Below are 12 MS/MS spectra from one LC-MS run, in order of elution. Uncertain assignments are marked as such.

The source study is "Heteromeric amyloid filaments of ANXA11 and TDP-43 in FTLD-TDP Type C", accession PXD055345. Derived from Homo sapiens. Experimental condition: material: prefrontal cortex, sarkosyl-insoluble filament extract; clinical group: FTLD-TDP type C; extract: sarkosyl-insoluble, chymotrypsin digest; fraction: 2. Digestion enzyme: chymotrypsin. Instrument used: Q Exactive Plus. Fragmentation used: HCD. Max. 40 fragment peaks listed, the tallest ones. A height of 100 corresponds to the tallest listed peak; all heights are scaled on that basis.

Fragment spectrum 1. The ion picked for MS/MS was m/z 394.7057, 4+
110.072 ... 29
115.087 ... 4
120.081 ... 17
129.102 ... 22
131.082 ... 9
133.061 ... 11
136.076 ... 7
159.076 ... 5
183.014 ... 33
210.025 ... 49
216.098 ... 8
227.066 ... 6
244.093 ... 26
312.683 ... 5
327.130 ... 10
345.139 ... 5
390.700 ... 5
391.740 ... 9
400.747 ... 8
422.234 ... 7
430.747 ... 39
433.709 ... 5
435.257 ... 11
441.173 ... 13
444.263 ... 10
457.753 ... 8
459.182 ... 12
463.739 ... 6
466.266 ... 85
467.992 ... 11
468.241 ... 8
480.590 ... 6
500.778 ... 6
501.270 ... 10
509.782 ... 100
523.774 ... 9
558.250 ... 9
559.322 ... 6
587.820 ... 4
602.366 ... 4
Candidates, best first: {"DQTNVSAAAQRRKM": "high"}
PTMs: none | Calculated mass: 1574.7947 Da | Precursor mass error: -0.7 ppm | Explained intensity: 57% | From protein: Heterogeneous nuclear ribonucleoprotein U (HNRNPU, Q00839) | Position in protein: 580-593 | Species: Homo sapiens | Observed mass: 1574.794 Da
Annotation: 509.782 is y9^2; 466.266 is y8^2; 430.747 is y7^2; 244.093 is b2; 441.173 is b4-H2O; 459.182 is b4; 327.130 is b3-H2O; 501.270 is y9-NH3^2; 131.082 is int. SA-CO; 558.250 is b5; 216.098 is a2; 457.753 is y8-NH3^2; 422.234 is y7-NH3^2; 227.066 is b2-NH3; 559.322 is y10^2; 500.778 is y9-H2O^2; 159.076 is int. SA; 345.139 is b3

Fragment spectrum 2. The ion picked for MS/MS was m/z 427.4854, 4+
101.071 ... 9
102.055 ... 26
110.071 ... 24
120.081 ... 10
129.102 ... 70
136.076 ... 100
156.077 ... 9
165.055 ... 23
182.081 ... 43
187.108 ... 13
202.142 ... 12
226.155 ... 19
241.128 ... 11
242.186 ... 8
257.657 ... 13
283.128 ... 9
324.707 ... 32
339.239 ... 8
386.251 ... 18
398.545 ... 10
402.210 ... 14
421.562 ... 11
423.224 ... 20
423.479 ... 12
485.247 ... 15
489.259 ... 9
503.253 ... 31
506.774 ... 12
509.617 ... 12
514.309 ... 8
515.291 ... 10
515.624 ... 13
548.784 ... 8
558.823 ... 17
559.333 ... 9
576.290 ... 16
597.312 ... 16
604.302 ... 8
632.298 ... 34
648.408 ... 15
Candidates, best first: {"TRKQPDVDRVTKTY": "high"}
PTMs: none | Calculated mass: 1705.9111 Da | Precursor mass error: +0.8 ppm | Explained intensity: 36% | From protein: Microtubule-actin cross-linking factor 1, isoforms 6/7 (MACF1, O94854) | Position in protein: 3058-3071 | Species: Homo sapiens | Observed mass: 1705.912 Da
Annotation: 136.076 is imm. Y; 182.081 is y1; 423.224 is precursor-NH3^4; 386.251 is b3; 597.312 is y10^2; 257.657 is b4^2; 423.479 is precursor-NH3^4 iso1; 241.128 is b2-NH3; 398.545 is y10^3; 283.128 is y2; 101.071 is imm. Q; 514.309 is b4; 548.784 is y9^2

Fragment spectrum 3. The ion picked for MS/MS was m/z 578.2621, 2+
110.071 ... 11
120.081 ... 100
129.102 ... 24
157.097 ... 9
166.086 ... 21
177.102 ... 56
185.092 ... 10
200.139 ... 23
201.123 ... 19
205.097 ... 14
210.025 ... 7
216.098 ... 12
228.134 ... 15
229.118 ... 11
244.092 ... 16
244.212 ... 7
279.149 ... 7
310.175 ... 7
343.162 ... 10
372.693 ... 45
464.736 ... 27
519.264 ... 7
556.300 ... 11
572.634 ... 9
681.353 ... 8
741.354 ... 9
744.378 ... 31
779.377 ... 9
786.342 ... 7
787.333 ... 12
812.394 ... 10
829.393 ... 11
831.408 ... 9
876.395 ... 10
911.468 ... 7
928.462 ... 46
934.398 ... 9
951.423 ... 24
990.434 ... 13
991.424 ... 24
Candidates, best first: {"GFGDSR[Dimethyl]GGGGNF": "very low"}
Observed mass: 1154.510 Da
Annotation: 120.081 is imm. F; 177.102 is a2; 951.423 is y10; 166.086 is y1; 205.097 is b2; 990.434 is b11; 876.395 is b10; 779.377 is y8; 934.398 is y10-NH3

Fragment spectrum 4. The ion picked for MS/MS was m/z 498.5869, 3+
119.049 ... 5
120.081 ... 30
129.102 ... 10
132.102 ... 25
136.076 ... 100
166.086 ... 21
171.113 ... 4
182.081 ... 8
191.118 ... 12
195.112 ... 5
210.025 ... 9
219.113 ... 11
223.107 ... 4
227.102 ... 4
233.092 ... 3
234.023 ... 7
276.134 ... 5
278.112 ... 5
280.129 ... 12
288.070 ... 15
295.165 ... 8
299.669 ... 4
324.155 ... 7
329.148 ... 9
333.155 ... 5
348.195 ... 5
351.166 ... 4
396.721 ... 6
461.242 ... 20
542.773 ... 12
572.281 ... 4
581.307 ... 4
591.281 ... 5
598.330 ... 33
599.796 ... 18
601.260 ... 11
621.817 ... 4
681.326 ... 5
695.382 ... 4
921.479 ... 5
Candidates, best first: {"KRPTDPPEYNYL picked at isotope +1": "very high"}
PTMs: none | Calculated mass: 1491.7358 Da | Explained intensity: 61% | From protein: NAD(P) transhydrogenase, mitochondrial (NNT, Q13423) | Position in protein: 586-597 | Species: Homo sapiens | Observed mass: 1492.739 Da (M+1 peak)
Annotation: 136.076 is imm. Y; 598.330 is b5; 132.102 is y1; 461.242 is b8^2; 599.796 is b10^2; 542.773 is b9^2; 601.260 is int. PPEYN; 295.165 is y2; 324.155 is int. PPE; 396.721 is b7^2; 921.479 is b8; 591.281 is b10-NH3^2; 348.195 is b6^2; 681.326 is b11^2; 278.112 is int. YN; 195.112 is int. PP; 581.307 is b5-NH3; 227.102 is int. PE; 695.382 is b6; 299.669 is b5^2

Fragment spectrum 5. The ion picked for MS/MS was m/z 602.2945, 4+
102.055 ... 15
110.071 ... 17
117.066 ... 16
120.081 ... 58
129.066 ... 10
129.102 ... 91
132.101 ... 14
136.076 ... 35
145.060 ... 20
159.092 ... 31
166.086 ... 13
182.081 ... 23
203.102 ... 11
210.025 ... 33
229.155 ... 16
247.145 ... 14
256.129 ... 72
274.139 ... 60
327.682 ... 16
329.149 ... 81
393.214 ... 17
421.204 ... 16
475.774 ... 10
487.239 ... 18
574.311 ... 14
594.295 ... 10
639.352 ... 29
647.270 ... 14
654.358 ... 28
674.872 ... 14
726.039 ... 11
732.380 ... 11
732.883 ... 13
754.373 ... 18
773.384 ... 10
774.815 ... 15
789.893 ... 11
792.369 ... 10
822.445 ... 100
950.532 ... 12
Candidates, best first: {"SGWRPNEDDAGNGVKPAPGRDPL picked at isotope +1": "very high"}
PTMs: none | Calculated mass: 2404.1520 Da | Explained intensity: 41% | From protein: C-Jun-amino-terminal kinase-interacting protein 3 (MAPK8IP3, Q9UPT6) | Position in protein: 716-738 | Species: Homo sapiens | Observed mass: 2405.149 Da (M+1 peak)
Annotation: 822.445 is y8; 159.092 is imm. W; 639.352 is y13^2; 654.358 is y6; 145.060 is b2; 487.239 is b4; 754.373 is y21^3; 229.155 is y2; 117.066 is a2; 327.682 is y6^2; 102.055 is imm. E; 132.101 is y1; 674.872 is y14^2; 732.883 is y15^2 iso1; 950.532 is y9; 789.893 is y16^2; 732.380 is y15^2; 594.295 is int. PAPGRD; 475.774 is y9^2; 792.369 is b15^2; 773.384 is y22^3

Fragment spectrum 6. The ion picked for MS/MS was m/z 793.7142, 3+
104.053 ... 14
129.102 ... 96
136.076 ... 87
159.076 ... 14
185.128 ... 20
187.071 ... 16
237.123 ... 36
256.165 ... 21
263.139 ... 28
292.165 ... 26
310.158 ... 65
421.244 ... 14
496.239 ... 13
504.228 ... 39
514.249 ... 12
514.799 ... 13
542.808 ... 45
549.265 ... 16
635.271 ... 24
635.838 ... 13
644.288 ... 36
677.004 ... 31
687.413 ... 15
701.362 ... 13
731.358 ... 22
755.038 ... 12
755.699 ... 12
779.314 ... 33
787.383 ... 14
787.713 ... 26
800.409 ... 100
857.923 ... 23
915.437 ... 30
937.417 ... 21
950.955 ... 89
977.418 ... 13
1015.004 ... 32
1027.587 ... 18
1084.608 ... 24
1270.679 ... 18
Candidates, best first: {"DAYKADDPTMGEGPDKARSQLL picked at isotope +1": "very high"}
PTMs: none | Calculated mass: 2377.1220 Da | Explained intensity: 62% | From protein: Syntaxin-binding protein 1 (STXBP1, P61764) | Position in protein: 210-231 | Species: Homo sapiens | Observed mass: 2378.121 Da (M+1 peak)
Annotation: 800.409 is y15^2; 950.955 is y18^2; 136.076 is imm. Y; 542.808 is y10^2; 779.314 is b7; 1015.004 is y19^2; 677.004 is y19^3; 915.437 is y17^2; 787.713 is precursor-H2O^3 iso1; 292.165 is int. YK; 1084.608 is y10; 857.923 is y16^2; 731.358 is y20^3; 1270.679 is y12; 1027.587 is y9; 549.265 is b5; 187.071 is b2; 687.413 is y6; 159.076 is a2; 104.053 is imm. M; 787.383 is precursor-H2O^3; 635.838 is y12^2; 701.362 is y13^2; 977.418 is b9; 755.038 is y21^3

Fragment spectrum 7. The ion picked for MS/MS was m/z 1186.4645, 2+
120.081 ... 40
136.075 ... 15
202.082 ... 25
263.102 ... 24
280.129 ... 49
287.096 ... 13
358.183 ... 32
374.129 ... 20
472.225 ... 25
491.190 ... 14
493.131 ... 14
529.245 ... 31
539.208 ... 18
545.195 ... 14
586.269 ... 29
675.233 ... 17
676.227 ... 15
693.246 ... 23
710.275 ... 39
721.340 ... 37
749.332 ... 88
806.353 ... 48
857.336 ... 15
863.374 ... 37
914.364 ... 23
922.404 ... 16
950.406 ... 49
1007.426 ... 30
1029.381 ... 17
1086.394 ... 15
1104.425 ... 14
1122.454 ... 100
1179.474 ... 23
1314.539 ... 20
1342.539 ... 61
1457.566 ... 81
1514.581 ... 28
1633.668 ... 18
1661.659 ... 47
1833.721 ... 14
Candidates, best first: {"GGSRGGGGYGGSGDGYN[Deamidated]GFGNDGSNF picked at isotope +1": "high"}
PTMs: deamidation on N17 | Calculated mass: 2369.9170 Da | Explained intensity: 89% | From protein: Heterogeneous nuclear ribonucleoprotein A1-like 3 (HNRNPA1L3, A0A2R8Y4L2) | Position in protein: 229-254 | Species: Homo sapiens | Observed mass: 2370.914 Da (M+1 peak)
Annotation: 1122.454 is b14; 749.332 is b9; 1457.566 is b17; 1342.539 is b16; 950.406 is b12; 280.129 is y2; 806.353 is b10; 1661.659 is b19; 120.081 is imm. F; 710.275 is y7; 721.340 is a9; 863.374 is b11; 358.183 is b4; 529.245 is b7; 1007.426 is b13; 586.269 is b8; 1514.581 is b18; 472.225 is b6; 202.082 is b3; 263.102 is y2-NH3; 914.364 is y9; 1179.474 is b15; 693.246 is y7-NH3; 1314.539 is a16; 374.129 is int. NDGS; 1633.668 is a19; 539.208 is y5; 1029.381 is y10; 857.336 is y8; 136.075 is imm. Y; 287.096 is int. GND

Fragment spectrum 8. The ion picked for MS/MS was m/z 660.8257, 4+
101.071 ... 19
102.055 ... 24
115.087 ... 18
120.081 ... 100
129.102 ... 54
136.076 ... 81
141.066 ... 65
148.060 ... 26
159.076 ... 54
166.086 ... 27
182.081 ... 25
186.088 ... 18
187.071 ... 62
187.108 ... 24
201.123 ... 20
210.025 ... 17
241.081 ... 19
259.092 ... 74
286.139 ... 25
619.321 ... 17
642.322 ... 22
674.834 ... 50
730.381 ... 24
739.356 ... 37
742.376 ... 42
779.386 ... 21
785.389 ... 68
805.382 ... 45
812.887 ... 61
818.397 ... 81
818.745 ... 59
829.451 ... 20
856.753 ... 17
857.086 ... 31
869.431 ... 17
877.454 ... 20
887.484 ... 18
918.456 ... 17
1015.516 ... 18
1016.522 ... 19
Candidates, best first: {"ADVEARYPLFEGQETGKKETIEE picked at isotope +1": "very high"}
PTMs: none | Calculated mass: 2638.2762 Da | Explained intensity: 63% | From protein: Glycine--tRNA ligase (GARS1, P41250) | Position in protein: 717-739 | Species: Homo sapiens | Observed mass: 2639.274 Da (M+1 peak)
Annotation: 120.081 is imm. F; 136.076 is imm. Y; 259.092 is y2-H2O; 785.389 is y20^3; 187.071 is b2; 812.887 is y14^2; 159.076 is a2; 674.834 is b12^2; 805.382 is b7; 742.376 is y19^3; 739.356 is y13^2; 857.086 is y22^3 iso1; 148.060 is y1; 286.139 is b3; 102.055 is imm. E; 642.322 is b6; 1016.522 is y9-H2O; 101.071 is imm. Q; 1015.516 is b9; 186.088 is int. GQ; 856.753 is y22^3; 869.431 is y15^2

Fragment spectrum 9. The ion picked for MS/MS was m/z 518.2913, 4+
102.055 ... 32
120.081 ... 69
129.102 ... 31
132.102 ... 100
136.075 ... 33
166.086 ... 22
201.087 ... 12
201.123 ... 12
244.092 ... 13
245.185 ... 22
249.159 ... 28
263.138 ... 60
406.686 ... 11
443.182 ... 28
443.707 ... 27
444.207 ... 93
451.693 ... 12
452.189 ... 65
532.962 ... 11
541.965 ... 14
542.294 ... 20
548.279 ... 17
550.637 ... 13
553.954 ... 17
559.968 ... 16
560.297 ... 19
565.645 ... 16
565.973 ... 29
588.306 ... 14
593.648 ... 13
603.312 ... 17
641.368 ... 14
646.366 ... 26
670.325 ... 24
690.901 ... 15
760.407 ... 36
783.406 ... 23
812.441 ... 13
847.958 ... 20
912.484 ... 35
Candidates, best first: {"ERQAGQIKKLEVNEAELL picked at isotope +2": "high"}
PTMs: none | Calculated mass: 2067.1324 Da | Explained intensity: 32% | From protein: Caveolae-associated protein 1 (CAVIN1, Q6NZI2) | Position in protein: 129-146 | Species: Homo sapiens | Observed mass: 2069.136 Da (M+2 peak)
Annotation: 132.102 is y1; 912.484 is b16^2; 102.055 is a1; 670.325 is b6; 783.406 is b7; 245.185 is y2; 847.958 is b15^2; 542.294 is b14^3 iso1; 565.645 is b15^3; 690.901 is b12^2; 641.368 is b11^2; 541.965 is b14^3; 812.441 is b14^2

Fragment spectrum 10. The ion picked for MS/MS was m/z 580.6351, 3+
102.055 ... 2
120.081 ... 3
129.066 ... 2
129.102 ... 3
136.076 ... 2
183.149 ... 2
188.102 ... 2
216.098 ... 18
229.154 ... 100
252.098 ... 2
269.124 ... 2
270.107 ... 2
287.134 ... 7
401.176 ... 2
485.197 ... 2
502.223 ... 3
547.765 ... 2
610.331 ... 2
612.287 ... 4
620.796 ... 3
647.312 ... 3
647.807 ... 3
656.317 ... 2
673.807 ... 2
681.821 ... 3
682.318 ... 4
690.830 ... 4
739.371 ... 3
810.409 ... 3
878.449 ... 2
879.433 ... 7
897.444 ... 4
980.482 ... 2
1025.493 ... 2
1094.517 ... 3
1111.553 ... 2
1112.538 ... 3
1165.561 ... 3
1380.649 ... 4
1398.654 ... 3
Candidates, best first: {"TNANTPDRLQ[Deamidated]QASLPL": "low", "TNANTPDRLQQ[Deamidated]ASLPL": "low"}
From protein: Chymotrypsinogen A (P00766) | Position in protein: 147-162 | Species: Bos taurus | Observed mass: 1738.883 Da
Annotation (top candidate): 229.154 is y2; 216.098 is b2; 287.134 is b3; 612.287 is b11-NH3^2; 1380.649 is b13-H2O; 690.830 is b13-H2O^2; 1094.517 is b10-H2O; 1112.538 is b10; 502.223 is b5; 739.371 is int. PDRLQ[Deamidated]Q; 1398.654 is b13; 647.807 is b12-NH3^2; 620.796 is b11^2; 647.312 is b12-H2O^2; 270.107 is b3-NH3; 656.317 is b12^2; 547.765 is b10-H2O^2; 269.124 is b3-H2O; 401.176 is b4; 485.197 is b5-NH3; 188.102 is a2

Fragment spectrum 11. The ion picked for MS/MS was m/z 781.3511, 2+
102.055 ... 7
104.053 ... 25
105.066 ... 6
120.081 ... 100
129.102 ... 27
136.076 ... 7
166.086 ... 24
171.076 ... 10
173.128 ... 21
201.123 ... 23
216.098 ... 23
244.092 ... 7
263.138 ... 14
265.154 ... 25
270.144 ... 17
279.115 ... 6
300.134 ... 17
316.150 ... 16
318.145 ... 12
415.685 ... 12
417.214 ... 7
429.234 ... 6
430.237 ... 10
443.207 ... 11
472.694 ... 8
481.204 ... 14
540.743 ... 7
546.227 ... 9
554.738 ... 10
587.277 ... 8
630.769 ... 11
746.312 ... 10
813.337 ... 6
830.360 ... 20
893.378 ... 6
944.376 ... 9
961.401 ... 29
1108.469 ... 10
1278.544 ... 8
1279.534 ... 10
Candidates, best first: {"SQKNENEMFSTVF picked at isotope +1": "very high"}
PTMs: none | Calculated mass: 1559.6926 Da | Explained intensity: 67% | From protein: V-type proton ATPase 116 kDa subunit a 1 (ATP6V0A1, Q93050) | Position in protein: 432-444 | Species: Homo sapiens | Observed mass: 1560.688 Da (M+1 peak)
Annotation: 120.081 is imm. F; 961.401 is b8; 265.154 is y2; 104.053 is imm. M; 166.086 is y1; 216.098 is b2; 201.123 is int. TV; 173.128 is int. TV-CO; 830.360 is b7; 481.204 is b8^2; 415.685 is b7^2; 1108.469 is b9; 554.738 is b9^2; 546.227 is b9-NH3^2; 944.376 is b8-NH3; 587.277 is b5; 472.694 is b8-NH3^2; 1278.544 is b11-H2O; 244.092 is int. NE; 102.055 is imm. E; 813.337 is b7-NH3; 279.115 is int. MF

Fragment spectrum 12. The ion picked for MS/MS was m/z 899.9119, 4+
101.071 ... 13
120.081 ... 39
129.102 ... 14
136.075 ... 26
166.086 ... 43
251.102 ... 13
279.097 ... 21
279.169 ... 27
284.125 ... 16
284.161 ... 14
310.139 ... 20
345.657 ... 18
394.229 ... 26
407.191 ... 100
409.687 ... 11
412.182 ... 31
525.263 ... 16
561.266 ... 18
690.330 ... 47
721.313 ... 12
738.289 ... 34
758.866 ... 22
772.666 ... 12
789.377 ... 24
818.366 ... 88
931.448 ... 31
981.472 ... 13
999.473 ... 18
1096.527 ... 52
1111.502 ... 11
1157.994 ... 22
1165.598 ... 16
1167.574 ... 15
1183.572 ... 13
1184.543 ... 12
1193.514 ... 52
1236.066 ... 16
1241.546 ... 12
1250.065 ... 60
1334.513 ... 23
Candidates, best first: {"YDANYDGKEYDPVEARQGQDAIPPPDPGEQIF picked at isotope +2": "high"}
PTMs: none | Calculated mass: 3593.6223 Da | Explained intensity: 59% | From protein: Microtubule-associated protein RP/EB family member 2 (MAPRE2, Q15555) | Position in protein: 158-189 | Species: Homo sapiens | Observed mass: 3595.618 Da (M+2 peak)
Annotation: 407.191 is int. PPPD; 1250.065 is b22^2; 1096.527 is y10; 1193.514 is b21^2; 166.086 is y1; 120.081 is imm. F; 412.182 is int. PGEQ; 279.169 is y2; 136.075 is imm. Y; 1334.513 is b11; 1157.994 is b20^2; 279.097 is b2; 310.139 is int. PPD; 561.266 is int. PPPDPG; 999.473 is y9; 284.125 is int. PGE; 525.263 is int. PGEQI; 101.071 is imm. Q; 251.102 is a2; 981.472 is y9-H2O; 1241.546 is b22-NH3^2